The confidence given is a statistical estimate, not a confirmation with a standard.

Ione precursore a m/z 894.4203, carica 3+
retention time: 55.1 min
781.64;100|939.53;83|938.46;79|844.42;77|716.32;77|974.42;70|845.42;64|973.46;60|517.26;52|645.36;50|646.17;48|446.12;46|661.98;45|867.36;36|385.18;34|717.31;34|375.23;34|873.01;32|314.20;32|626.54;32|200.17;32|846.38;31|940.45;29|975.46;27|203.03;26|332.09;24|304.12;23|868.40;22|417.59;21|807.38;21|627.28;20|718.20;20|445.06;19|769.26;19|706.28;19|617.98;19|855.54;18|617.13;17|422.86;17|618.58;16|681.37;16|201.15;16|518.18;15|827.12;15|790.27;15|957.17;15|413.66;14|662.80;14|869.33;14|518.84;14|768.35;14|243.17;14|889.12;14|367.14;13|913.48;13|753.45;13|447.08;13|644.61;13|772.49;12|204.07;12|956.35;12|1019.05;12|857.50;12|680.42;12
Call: MAEIGEHVAPSEAAN(+0.98)SLEQAQAAAER
Chance of being right: 90%
Runners-up: MAEIGEHVAPSEAANSLEQ(+0.98)AQAAAER 5%
Molecular formula: C110H177N33O43S
Precursor error: -0.3 ppm
Intensity explained: 45%
Bonds covered: 16 of 25
Source protein: Multifunctional protein CAD (Cad, B2RQC6)
Observed mass: 2680.239 Da
Residues whose order the peaks leave open: M1-A2, G5-H7, P10-E12, A14-L17, E25-R26
Annotation, taking the likeliest candidate:
203.03 b2
304.12 y2
332.09 b3
375.23 y3
422.86 y8 2+
445.06 b4
446.12 y4
447.08 y4 13C
517.26 y5
518.18 y5 13C
626.54 b12 2+
627.28 y6-H2O
645.36 y6
661.98 b13 2+
680.42 y13 2+
716.32 y7
717.31 y7 13C
768.35 b7
844.42 y8
867.36 b8
868.40 b8 13C
938.46 b9
973.46 y9
1019.05 b20 2+

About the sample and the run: The sample was obtained from Mus musculus. The sample: material: oncogene-expressing (E1A, HRas G12V) mouse embryonic fibroblasts; genotype: Rnf144b knockdown (shRNA); medium: DMEM with 10% FBS. The enzyme used for digestion was trypsin. Instrument used: Orbitrap Eclipse. Fragmentation used: HCD. Fragment m/z values are accurate only to about 0.5.